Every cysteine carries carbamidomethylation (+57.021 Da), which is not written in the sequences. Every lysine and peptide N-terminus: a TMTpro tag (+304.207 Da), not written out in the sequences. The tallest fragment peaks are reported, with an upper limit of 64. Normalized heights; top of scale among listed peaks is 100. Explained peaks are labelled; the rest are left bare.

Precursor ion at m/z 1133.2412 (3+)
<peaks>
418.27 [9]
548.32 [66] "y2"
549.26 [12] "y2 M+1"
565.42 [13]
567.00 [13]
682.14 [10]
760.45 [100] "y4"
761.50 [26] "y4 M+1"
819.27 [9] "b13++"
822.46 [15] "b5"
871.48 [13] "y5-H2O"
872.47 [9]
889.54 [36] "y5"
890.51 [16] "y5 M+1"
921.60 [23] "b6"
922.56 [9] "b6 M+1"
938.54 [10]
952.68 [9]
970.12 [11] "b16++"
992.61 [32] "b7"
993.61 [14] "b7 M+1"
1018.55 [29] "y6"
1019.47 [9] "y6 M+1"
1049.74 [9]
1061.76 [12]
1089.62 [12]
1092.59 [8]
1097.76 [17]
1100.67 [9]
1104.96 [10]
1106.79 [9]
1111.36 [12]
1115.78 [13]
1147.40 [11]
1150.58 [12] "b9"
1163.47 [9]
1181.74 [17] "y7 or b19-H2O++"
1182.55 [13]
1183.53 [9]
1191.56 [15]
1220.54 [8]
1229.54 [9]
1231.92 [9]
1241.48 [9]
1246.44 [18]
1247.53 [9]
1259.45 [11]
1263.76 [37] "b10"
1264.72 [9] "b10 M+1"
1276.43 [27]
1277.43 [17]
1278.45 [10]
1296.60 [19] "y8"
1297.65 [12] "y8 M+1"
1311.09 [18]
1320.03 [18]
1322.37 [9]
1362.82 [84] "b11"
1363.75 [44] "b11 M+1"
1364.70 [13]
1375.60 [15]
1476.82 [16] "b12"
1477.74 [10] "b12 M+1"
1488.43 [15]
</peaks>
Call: SVLFAVASALVNCTNSYDYEEPDPK
Certainty: 0.99
PTMs: only the fixed ones; Error: -0.8 ppm; Backbone bonds with an ion: 14 of 24; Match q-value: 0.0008; Protein match: Protein unc-45 homolog A (UNC45A, Q9H3U1); Protein positions: 584-608; Protein's organism: Homo sapiens; Order not shown by the fragments: S1-A5, S8-A9, T14-S16, D18-Y19, P22-D23, P24-K25

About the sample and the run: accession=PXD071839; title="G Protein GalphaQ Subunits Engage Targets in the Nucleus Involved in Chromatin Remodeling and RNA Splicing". This one is from Homo sapiens. Conditions of this sample: strain: HEK293A; material: cells; extract: streptavidin pulldown of biotinylated proteins; multiplexed conditions: Galphaq(Q209L)-TurboID, Galphaq(wild type)-TurboID, TurboID-CaaX control. The sample was digested using trypsin. MS instrument: Orbitrap Fusion | fragmentation: CID. Low-resolution MS/MS; allow 0.5 m/z on fragment masses.